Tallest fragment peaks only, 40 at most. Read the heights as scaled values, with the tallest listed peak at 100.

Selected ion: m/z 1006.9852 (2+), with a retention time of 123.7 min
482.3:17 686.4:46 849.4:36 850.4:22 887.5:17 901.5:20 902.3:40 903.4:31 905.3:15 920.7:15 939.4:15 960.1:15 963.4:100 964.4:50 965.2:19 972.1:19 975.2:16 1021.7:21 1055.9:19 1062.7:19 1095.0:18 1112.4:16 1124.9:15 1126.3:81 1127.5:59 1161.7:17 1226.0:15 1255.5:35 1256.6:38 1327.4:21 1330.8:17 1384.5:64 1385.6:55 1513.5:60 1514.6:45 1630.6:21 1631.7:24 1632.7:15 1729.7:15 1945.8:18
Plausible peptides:
- SLADIEEEYNYGFVVEK(+8.01), probability 99%
Modified residues: a heavy SILAC label on K17 | Formula: C85[13C]6H133N17[15N]2O32 | Intensity explained: 62% | Bonds covered: 9 of 16 | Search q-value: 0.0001 | From protein: Multivesicular body subunit 12A (MVB12A, Q96EY5) | Position in protein: 246-262 | Taxon: Homo sapiens | Measured neutral mass: 2011.956 Da | Order taken from the database: S1-I5, G12-V14, E16-K17
Peak labels: 482.3: y4 or y8^2, 686.4: y6, 849.4: y7, 850.4: y7 13C, 963.4: y8, 964.4: y8 13C, 1126.3: y9, 1127.5: y9 13C, 1255.5: y10, 1327.4: b11, 1384.5: y11, 1385.6: y11 13C, 1513.5: y12, 1514.6: y12 13C, 1630.6: b14, 1631.7: b14 13C, 1729.7: b15

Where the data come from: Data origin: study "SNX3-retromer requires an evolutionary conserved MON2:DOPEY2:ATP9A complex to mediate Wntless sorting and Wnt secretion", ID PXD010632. The sample derives from Homo sapiens. Sample details: strain: RPE-1; material: cell lysate; extract: GFP nanotrap immunoprecipitation; silac channels: GFP (light), GFP-SNX3 (medium), GFP-SNX12 (heavy). Digestion was done with trypsin. Acquired on LTQ Orbitrap Velos with CID. Fragment masses are of low resolution, good to about 0.5 m/z.